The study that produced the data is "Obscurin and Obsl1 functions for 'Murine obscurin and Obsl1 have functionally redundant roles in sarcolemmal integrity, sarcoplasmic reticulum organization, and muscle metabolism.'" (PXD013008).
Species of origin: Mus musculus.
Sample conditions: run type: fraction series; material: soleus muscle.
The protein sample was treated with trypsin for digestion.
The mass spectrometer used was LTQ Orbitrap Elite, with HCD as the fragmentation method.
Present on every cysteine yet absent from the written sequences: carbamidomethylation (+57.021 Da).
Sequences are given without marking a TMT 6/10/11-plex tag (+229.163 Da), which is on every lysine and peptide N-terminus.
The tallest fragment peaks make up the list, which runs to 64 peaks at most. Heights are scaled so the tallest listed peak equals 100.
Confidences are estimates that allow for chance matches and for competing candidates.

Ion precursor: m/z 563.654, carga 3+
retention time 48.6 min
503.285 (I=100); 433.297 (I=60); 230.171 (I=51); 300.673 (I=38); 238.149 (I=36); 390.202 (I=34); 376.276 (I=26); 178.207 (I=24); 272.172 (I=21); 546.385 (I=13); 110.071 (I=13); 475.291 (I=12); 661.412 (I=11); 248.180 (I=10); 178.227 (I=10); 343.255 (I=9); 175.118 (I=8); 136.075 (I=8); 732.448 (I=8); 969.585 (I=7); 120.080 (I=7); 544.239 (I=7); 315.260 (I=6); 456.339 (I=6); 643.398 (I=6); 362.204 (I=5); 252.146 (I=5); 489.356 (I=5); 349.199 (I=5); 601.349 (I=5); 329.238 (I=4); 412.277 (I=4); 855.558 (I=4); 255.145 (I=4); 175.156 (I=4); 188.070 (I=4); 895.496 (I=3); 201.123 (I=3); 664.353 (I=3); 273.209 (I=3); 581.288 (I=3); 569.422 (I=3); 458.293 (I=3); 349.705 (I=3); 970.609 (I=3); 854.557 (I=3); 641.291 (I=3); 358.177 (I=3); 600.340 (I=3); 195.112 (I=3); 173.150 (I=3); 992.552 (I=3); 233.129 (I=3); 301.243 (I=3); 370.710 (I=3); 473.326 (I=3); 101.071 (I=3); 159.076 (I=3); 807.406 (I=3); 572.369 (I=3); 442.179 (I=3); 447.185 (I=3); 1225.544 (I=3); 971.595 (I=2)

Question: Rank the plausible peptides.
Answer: CIPPPYADLGK 0.99

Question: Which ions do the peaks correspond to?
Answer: 376.28 = y1 | 433.30 = y2 | 546.39 = y3 | 661.41 = y4 | 732.45 = y5 | 992.55 = y7 | 390.20 = b1 | 503.29 = b2 | 600.34 = b3 | 643.40 = y4-H2O | 362.20 = a1 | 475.29 = a2 | 195.11 = int. PP | 358.18 = int. PPY | 447.19 = int. PYAD | 544.24 = int. PPYAD | 641.29 = int. PPPYAD | 136.08 = imm(Y) | 230.17 = tag ion

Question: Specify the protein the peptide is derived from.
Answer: Non-selective voltage-gated ion channel VDAC2 (Vdac2, Q60930), residues 14 to 24.

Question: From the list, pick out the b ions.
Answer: b1, b2 and b3.

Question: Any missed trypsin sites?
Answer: No missed cleavages.

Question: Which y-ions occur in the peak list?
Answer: y1, y2, y3, y4, y5 and y7.